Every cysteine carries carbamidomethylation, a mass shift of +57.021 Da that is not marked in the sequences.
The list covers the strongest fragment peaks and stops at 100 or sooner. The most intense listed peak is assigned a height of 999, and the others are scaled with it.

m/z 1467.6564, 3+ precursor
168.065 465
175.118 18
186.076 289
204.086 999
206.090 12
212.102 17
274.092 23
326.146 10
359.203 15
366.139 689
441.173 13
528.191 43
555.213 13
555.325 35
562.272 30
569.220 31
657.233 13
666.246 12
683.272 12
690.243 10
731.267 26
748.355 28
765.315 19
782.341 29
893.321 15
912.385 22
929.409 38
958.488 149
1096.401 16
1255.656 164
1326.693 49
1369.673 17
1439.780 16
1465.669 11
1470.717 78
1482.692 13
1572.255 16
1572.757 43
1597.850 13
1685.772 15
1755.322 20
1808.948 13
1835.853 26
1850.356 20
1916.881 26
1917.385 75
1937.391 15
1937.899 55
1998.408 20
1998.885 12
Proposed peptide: NPNNDQVFPN[Glycan:HexNAc5Hex4]GTLAPSIPIWGGSWR
Est. probability: 90%
Mods: an N-glycan of composition HexNAc5Hex4 on N10; Formula: C188H286N40O81; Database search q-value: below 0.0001; Neutral mass: 4399.947 Da
Interpreted peaks:
168.065	ox HexNAc-2H2O
175.118	y(1)
186.076	ox HexNAc-H2O
204.086	ox HexNAc
212.102	b(2)
326.146	b(3)
366.139	ox HexHexNAc
441.173	internal-PNND
528.191	ox Hex2HexNAc
555.213	b(5)
562.272	y(5)
666.246	b(6)-NH3
683.272	b(6)
748.355	y(6)
765.315	b(7)-NH3
782.341	b(7)
912.385	b(8)-NH3
929.409	b(8)
958.488	y(8)
1255.656	y(11)
1326.693	y(12)
1439.780	y(13)
1465.669	b(14)-NH3
1470.717	Y1^2
1482.692	b(14)
1572.255	Y2^2
1572.757	Y2^2 isotope
1597.850	y(15)
1808.948	y(17)

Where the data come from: Peptides were produced with trypsin as the protease. The technique used to fragment the peptides was HCD.